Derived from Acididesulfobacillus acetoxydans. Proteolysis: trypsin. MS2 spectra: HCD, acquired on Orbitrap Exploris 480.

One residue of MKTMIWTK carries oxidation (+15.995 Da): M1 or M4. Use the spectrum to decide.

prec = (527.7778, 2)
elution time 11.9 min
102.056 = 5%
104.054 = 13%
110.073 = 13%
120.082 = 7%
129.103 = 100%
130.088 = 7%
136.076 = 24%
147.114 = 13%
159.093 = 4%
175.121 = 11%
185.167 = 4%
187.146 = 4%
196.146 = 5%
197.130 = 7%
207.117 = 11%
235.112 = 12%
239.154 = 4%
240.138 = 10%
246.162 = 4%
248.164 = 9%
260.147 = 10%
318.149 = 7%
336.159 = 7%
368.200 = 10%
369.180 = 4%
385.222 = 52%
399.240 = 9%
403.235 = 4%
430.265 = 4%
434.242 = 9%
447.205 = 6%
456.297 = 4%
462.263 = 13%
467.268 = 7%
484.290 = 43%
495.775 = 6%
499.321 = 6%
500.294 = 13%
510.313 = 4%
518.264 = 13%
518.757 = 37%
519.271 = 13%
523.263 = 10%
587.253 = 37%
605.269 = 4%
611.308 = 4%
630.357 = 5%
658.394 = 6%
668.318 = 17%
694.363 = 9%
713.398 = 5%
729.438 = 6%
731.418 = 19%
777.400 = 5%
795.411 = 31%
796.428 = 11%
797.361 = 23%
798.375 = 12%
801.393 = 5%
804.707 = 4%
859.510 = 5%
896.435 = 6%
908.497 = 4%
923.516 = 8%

Putting the modification on M4 matches b2 at 260.147, y7++ at 462.263 and y6 at 795.411; putting it on M1 does not. The modification is on M4: MKTM(+15.99)IWTK.

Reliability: 0.98
Fragment assignments: 104.054 imm. M; 129.103 y1-H2O; 130.088 y1-NH3; 147.114 y1; 159.093 imm. W; 248.164 y2; 260.147 b2; 430.265 y7-CH4SO++; 434.242 y3; 462.263 y7++; 519.271 parent-NH3++; 694.363 y5; 731.418 y6-CH4SO; 777.400 y6-H2O; 795.411 y6; 859.510 y7-CH4SO; 923.516 y7